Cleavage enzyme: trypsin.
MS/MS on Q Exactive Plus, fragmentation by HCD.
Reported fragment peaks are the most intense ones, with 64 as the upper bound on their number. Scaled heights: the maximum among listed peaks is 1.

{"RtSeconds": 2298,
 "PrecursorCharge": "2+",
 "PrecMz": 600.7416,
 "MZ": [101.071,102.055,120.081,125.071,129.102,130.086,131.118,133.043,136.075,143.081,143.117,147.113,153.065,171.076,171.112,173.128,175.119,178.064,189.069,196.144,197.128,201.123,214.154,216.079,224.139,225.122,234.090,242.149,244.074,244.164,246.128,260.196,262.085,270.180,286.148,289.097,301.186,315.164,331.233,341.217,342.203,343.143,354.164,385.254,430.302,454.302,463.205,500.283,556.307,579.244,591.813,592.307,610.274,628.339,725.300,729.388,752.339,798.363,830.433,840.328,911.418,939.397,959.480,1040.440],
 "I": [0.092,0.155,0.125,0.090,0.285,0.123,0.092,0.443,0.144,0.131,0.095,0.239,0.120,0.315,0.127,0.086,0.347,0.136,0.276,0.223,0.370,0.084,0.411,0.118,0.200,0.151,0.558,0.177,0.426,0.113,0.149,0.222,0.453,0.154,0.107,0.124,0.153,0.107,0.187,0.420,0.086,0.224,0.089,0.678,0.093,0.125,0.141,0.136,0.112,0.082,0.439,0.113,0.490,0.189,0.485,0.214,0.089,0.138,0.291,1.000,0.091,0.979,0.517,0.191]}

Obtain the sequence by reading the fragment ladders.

Precursor record: m/z 600.7416 | charge 2+ | neutral mass 1199.469 Da.

y ladder as read from the C-terminus, with water plus a proton (19.018) as the base:
y1 175.119: +156.101 = R
y3 463.205: +288.086 = tentatively C(+57.02) + Q, order unknown
y4 610.274: +147.069 = F
y5 725.300: +115.026 = D
y6 840.328: +115.028 = D
y7 939.397: +99.069 = V
y8 1040.440: +101.043 = T
From: last y ion; to: whole peptide (MH+); difference: 160.04 = C(+57.02)

Sequence with mass gaps: C[Carbamidomethyl]TVDDF[gap 288.086]R.

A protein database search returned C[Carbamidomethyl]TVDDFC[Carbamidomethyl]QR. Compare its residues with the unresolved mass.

The gap of 288.086 is C[Carbamidomethyl]Q, calculated 288.089.
Peptide mass: 1199.470 Da (calculated).

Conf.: 0.99
Peaks accounted for: imm. Q 101.07 | imm. F 120.08 | a1 133.04 | y1 175.12 | a2 234.09 | b2-H2O 244.07 | b2 262.09 | y2-NH3 286.15 | b3-H2O 343.14 | y3 463.21 | y4 610.27 | y5 725.30 | y6 840.33 | y7 939.40 | y8 1040.44
Probably mixed in: QIETTQDPIR [z=2] - b2 242.15 | y3 385.25 | y4 500.28 | y5 628.34 | y6 729.39 | y7 830.43 | y8 959.48